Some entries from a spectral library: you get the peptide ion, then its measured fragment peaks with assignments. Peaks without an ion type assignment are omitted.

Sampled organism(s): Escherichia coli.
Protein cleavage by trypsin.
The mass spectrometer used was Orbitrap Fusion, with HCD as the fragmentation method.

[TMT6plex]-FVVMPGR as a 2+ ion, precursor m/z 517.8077
120.081 36 immonium F
155.081 15 PG internal
158.092 17 y1-NH3
175.119 57 y1
215.113 12 y2-NH3
312.166 100 y3-NH3
329.193 34 y3
443.207 13 y4-NH3
460.233 22 y4
508.801 11 precursor-H2O++
559.301 35 y5
658.369 55 y6
706.421 85 b4
Est. probability: 99%

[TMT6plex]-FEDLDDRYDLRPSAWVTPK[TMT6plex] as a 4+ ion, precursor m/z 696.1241
159.092 17 immonium W
237.171 12 y2++
376.282 16 y1
377.245 5 b1
473.334 48 y2
506.287 7 b2
550.225 12 DDRY internal
560.780 5 b7++
574.382 19 y3
606.680 25 y13+++
621.314 38 b3
645.023 100 y14+++
673.450 7 y4
691.871 5 precursor-NH3++++
692.421 58 y10++
699.824 35 b9++
721.060 21 y16+++
825.903 6 b11-NH3++
831.464 6 y12++
849.424 60 b5
917.947 5 b13-NH3++
953.464 12 b14-NH3++
964.450 11 b6
1046.503 8 b15-NH3++
1114.649 4 y8
Est. probability: 99%

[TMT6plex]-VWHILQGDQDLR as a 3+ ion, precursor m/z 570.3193
110.071 8 immonium H
175.119 18 y1
288.203 85 y2
326.695 100 b3++
329.245 22 b1
383.237 21 b4++
439.779 6 b5++
515.324 34 b2
531.288 20 y4
624.388 20 a3
652.383 83 b3
703.336 30 y6
765.467 12 b4
813.385 7 y7-H2O
814.369 17 y7-NH3
831.395 34 y7
944.479 49 y8
1057.562 8 y9
Est. probability: 99%

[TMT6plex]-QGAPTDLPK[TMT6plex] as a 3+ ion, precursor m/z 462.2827
237.171 34 y2++
330.240 3 a1
358.235 12 b1
376.282 57 y1
415.256 25 b2
458.298 20 a3
473.334 100 y2
486.293 72 b3
586.418 3 y3
684.393 4 b5
781.409 4 b6-H2O
799.419 60 b6
Est. probability: 99%

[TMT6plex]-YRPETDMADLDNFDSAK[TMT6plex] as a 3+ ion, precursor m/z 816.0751
120.081 9 immonium F
376.282 36 y1
388.221 9 b4++
447.319 25 y2
496.259 79 b6++
532.314 7 b2-NH3
534.351 65 y3
549.340 6 b2
561.779 12 b7++
597.298 13 b8++
649.377 46 y4
654.810 100 b9++
711.354 7 b10++
711.854 9 b10++ 13C
768.866 44 b11++
769.367 61 b11++ 13C
796.445 17 y5
810.401 7 precursor-NH3+++
825.887 15 b12++
826.388 21 b12++ 13C
910.488 15 y6
974.483 10 b6-NH3
991.509 16 b6
1025.514 12 y7
1138.599 5 y8
1308.614 21 b9
1536.723 6 b11
1537.725 9 b11 13C
Est. probability: 99%